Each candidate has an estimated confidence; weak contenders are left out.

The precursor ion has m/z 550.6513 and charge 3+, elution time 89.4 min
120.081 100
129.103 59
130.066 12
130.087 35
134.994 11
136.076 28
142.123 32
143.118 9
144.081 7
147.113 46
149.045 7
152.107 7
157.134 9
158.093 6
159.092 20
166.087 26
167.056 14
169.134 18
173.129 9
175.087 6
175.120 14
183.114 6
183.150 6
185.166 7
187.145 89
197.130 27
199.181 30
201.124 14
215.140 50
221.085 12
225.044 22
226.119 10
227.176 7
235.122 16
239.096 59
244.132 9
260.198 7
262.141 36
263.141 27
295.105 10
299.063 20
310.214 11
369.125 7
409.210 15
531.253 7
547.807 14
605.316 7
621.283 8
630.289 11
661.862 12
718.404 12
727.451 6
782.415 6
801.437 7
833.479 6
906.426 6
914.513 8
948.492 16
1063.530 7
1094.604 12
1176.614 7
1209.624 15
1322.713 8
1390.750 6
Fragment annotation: {"120.081": "imm F", "129.103": "y1-H2O", "130.087": "y1-NH3", "136.076": "imm Y", "147.113": "y1", "187.145": "a2", "197.130": "b2-H2O", "199.181": "internal LI-CO", "215.140": "b2", "227.176": "internal LI", "244.132": "y2-H2O", "262.141": "y2", "310.214": "b3-H2O", "409.210": "y3", "547.807": "y9^2", "605.316": "y10^2", "661.862": "y11^2", "718.404": "y12^2", "782.415": "y6", "1094.604": "y9", "1209.624": "y10", "1322.713": "y11"}
Proposed peptide: ITLIDGVRPYLFDK, confident
Mods: none
Chemical formula: C78H124N18O21
Theoretical neutral mass: 1648.9188 Da
Backbone bonds with an ion: 8 of 13
Taxon: Kuenenia stuttgartiensis
Residues the ladder does not order: I1-T2, G6-R8, P9-L11

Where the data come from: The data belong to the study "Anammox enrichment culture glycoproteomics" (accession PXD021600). Species in the dataset: Candidatus Kuenenia stuttgartensis and Candidatus Brocadia sapporoensis. Recorded for this sample: material: enrichment culture biomass. Peptides were generated by digestion with trypsin. Spectra from Q Exactive, fragmentation method HCD.